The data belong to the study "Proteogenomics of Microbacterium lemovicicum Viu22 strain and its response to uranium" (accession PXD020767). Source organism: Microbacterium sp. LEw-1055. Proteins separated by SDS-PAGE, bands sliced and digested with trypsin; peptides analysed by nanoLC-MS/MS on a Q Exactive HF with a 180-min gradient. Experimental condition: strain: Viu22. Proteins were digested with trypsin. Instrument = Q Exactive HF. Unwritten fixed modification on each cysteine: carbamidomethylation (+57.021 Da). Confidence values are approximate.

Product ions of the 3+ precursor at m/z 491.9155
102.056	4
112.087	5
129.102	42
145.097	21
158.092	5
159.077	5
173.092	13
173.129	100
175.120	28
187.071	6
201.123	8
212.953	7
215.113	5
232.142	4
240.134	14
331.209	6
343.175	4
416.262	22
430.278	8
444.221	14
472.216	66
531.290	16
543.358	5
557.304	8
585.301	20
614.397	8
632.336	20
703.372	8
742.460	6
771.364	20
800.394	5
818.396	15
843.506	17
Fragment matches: y1 +R (175.12), y3 +QL (416.26), y4 +D (531.29), y5 +T (632.34), y6 +A (703.37), y7 +D (818.40), b3 +RDA (343.18), b4 +E (472.22), b5 +I (585.30), b7 +AD (771.36), y1-NH3 (158.09), y7-H2O (800.39), a4 (444.22), a5 (557.30), int AT-CO (145.10), int DA-CO (159.08), int AT (173.09), int DA (187.07), E immonium (102.06), R-NH3 immonium (112.09)
Best candidate: RDAEIADATDQLR
How sure: 0.99
Modifications: none | Matched intensity: 57% | Cleavages seen: 9 of 12 | Stretches of unproven order: R1-A3, Q11-L12
Probably co-isolated: SLTAEKTQALVVGR, charge 3, m/z 491.62; its peaks: b2 (201.12), y2 (232.14), y3 (331.21), y4 (430.28), y5 (543.36), y6 (614.40), y7 (742.46), y8 (843.51)